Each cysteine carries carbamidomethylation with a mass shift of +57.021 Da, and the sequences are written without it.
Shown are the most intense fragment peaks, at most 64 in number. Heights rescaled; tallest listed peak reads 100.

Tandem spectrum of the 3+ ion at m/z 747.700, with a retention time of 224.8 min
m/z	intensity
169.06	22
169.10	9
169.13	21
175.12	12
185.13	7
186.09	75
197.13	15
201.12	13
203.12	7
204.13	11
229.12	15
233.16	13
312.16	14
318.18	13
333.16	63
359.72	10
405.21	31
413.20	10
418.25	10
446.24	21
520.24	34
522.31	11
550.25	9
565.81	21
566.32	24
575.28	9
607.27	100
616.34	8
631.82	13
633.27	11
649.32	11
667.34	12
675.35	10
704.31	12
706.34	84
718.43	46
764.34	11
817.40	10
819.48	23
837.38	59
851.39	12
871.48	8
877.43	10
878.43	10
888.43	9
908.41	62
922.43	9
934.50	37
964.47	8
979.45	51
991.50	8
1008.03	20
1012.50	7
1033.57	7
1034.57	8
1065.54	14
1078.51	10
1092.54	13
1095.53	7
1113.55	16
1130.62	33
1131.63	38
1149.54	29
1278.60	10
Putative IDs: no reliable match

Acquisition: Recorded for this sample: organism: Synechococcus; treatment: cyanophage infection. Enzyme: trypsin. These are HCD spectra acquired on Q Exactive.